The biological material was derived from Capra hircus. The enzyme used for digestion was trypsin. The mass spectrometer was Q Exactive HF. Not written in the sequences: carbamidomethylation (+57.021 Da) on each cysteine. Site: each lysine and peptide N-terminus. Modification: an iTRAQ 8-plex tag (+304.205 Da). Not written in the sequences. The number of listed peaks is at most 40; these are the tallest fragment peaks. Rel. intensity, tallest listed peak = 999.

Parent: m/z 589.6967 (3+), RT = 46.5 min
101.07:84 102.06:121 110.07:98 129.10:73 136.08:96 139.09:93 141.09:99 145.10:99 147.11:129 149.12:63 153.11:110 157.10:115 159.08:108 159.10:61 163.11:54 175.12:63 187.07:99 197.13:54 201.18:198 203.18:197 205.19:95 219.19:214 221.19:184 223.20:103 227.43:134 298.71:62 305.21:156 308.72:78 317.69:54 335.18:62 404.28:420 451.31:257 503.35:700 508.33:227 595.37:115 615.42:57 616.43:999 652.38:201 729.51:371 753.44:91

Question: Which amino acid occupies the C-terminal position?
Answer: K = lysine.

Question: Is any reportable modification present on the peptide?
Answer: Negative.

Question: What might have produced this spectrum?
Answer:
1. VVLIVGETGSGK (confident)

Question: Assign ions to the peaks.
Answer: imm. E (102.06) | internal-VG-CO (129.10) | internal-VG (157.10) | internal-TG (159.08) | y4-H2O++ (317.69) | b1 (404.28) | y1 (451.31) | b2 (503.35) | y2 (508.33) | y3 (595.37) | b3 (616.43) | y4 (652.38) | b4 (729.51) | y5 (753.44)

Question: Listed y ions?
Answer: y1, y2, y3, y4 and y5.

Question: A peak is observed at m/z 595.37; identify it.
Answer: m/z 595.37: y3, the last 3 residues (SGK), charge 1+.

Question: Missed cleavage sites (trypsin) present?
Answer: None.

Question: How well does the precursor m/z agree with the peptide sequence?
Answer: Computed m/z 589.6994, giving -4.5 ppm error.